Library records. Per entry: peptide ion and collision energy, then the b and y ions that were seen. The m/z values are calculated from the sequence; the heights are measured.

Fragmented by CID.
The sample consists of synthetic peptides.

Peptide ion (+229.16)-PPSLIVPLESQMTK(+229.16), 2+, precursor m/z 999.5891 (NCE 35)
(376.276 130) = y1
(477.323 70) = y2
(511.308 70) = b3
(608.364 70) = y3
(624.392 270) = b4
(687.897 20) = y10^2
(736.422 70) = y4
(737.476 559) = b5
(787.955 30) = y12^2
(823.455 210) = y5
(836.544 659) = b6
(933.597 40) = b7
(952.497 70) = y6
(1046.681 40) = b8
(1065.581 30) = y7
(1162.634 999) = y8
(1175.724 130) = b9
(1261.702 330) = y9
(1262.756 180) = b10
(1374.786 160) = y10
(1390.814 50) = b11
(1487.870 40) = y11
(1521.855 50) = b12
(1574.902 20) = y12
(1622.902 60) = b13
(1671.955 130) = y13

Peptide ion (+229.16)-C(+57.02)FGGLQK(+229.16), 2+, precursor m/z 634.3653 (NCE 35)
(376.276 789) = y1
(390.201 709) = b1
(504.334 380) = y2
(537.269 280) = b2
(594.291 340) = b3
(617.418 320) = y3
(651.312 190) = b4
(674.440 340) = y4
(731.461 749) = y5
(764.396 340) = b5
(878.530 999) = y6
(892.455 689) = b6

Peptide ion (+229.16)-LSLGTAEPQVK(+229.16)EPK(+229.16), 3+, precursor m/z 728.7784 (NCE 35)
(301.689 20) = y3^2
(343.254 70) = b1
(376.276 140) = y1
(430.286 100) = b2
(473.328 300) = y2
(480.318 70) = y4^2
(529.852 30) = y5^2
(543.370 70) = b3
(593.882 30) = y6^2
(600.392 40) = b4
(602.371 40) = y3
(642.408 999) = y7^2
(701.440 290) = b5
(706.929 639) = y8^2
(742.448 30) = y9^2
(772.477 40) = b6
(791.982 140) = b11^2
(792.972 80) = y10^2
(821.482 190) = y11^2
(856.503 380) = b12^2
(878.024 70) = y12^2
(901.519 410) = b7
(905.030 30) = b13^2
(921.540 190) = y13^2
(959.629 80) = y4
(998.572 20) = b8
(1058.697 20) = y5
(1126.631 30) = b9
(1225.699 30) = b10
(1283.809 50) = y7
(1483.888 10) = y9

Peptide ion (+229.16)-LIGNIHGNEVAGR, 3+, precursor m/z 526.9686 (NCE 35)
(175.119 10) = y1
(232.140 20) = y2
(303.178 50) = y3
(343.254 30) = b1
(402.246 140) = y4
(420.210 639) = y8^2
(439.276 549) = b6^2
(456.338 40) = b2
(467.787 300) = b7^2
(476.752 50) = y9^2
(513.360 80) = b3
(562.284 30) = y11^2
(589.330 250) = b9^2
(618.826 40) = y12^2
(627.403 350) = b4
(645.331 180) = y6
(674.383 80) = b11^2
(702.353 999) = y7
(740.487 719) = b5
(839.412 130) = y8

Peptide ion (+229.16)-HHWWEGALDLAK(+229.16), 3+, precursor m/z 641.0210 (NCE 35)
(345.687 34) = b3^2
(367.229 22) = b1
(376.276 281) = y1
(438.727 45) = b4^2
(447.313 460) = y2
(503.248 191) = b5^2
(504.288 90) = b2
(523.308 11) = y8^2
(531.759 135) = b6^2
(560.397 247) = y3
(567.278 685) = b7^2
(616.348 90) = y9^2
(623.820 438) = b8^2
(675.424 370) = y4
(681.333 999) = b9^2
(690.367 67) = b3
(709.388 22) = y10^2
(737.875 618) = b10^2
(773.394 471) = b11^2
(777.917 22) = y11^2
(788.508 157) = y5
(859.545 22) = y6
(876.447 34) = b4
(916.567 79) = y7
(1005.489 22) = b5
(1045.609 34) = y8
(1133.548 11) = b7

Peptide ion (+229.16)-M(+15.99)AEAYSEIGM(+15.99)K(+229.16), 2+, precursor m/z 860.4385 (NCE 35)
(376.276 40) = y1
(377.206 20) = b1
(577.285 30) = b3
(580.333 30) = y3
(648.322 20) = b4
(672.339 60) = y10^2
(693.417 50) = y4
(811.386 999) = b5
(822.459 30) = y5
(898.418 10) = b6
(909.491 30) = y6
(1027.460 30) = b7
(1072.555 30) = y7
(1140.544 30) = b8
(1143.592 40) = y8
(1272.634 10) = y9
(1343.671 30) = y10
(1344.601 20) = b10